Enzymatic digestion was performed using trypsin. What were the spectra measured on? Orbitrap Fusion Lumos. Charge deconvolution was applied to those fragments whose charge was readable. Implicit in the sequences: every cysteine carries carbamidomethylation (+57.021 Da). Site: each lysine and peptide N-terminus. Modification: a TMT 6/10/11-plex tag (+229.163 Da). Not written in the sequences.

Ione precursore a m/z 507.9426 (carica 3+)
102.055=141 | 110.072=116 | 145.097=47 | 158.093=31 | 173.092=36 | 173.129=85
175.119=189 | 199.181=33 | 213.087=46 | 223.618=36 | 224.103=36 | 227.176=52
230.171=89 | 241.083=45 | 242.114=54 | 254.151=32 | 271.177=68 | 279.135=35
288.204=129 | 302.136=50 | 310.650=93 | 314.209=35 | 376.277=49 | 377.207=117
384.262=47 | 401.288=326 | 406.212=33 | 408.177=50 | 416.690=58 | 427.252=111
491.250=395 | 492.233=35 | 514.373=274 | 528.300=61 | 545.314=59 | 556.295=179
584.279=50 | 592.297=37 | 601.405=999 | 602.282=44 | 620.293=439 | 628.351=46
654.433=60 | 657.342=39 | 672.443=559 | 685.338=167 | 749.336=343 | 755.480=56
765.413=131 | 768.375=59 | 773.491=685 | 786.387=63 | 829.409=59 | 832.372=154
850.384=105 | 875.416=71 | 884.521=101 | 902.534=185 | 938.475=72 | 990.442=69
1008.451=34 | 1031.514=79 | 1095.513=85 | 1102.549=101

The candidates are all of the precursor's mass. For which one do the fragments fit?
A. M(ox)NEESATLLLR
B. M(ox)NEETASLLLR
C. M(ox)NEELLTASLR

Option: B; peptide: M(ox)NEETASLLLR. For the b and y ions, the match counts are 11 for A, 14 for B and 8 for C.

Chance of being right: 99%
Peak identities: 102.055 [imm. E]; 145.097 [internal-TA-CO]; 158.093 [y(1)-NH3]; 173.092 [internal-TA]; 175.119 [y(1)]; 199.181 [internal-LL-CO]; 227.176 [internal-LL]; 230.171 [cleaved tag]; 271.177 [y(2)-NH3]; 288.204 [y(2)]; 302.136 [internal-ETA]; 314.209 [internal-SLL]; 377.207 [b(1)]; 384.262 [y(3)-NH3]; 401.288 [y(3)]; 427.252 [b(2)-CH4SO]; 491.250 [b(2)]; 514.373 [y(4)]; 556.295 [b(3)-CH4SO]; 592.297 [a(3)]; 601.405 [y(5)]; 602.282 [b(3)-H2O]; 620.293 [b(3)]; 654.433 [y(6)-H2O]; 672.443 [y(6)]; 685.338 [b(4)-CH4SO]; 749.336 [b(4)]; 755.480 [y(7)-H2O]; 773.491 [y(7)]; 786.387 [b(5)-CH4SO]; 832.372 [b(5)-H2O]; 850.384 [b(5)]; 884.521 [y(8)-H2O]; 902.534 [y(8)]; 990.442 [b(7)-H2O]; 1008.451 [b(7)]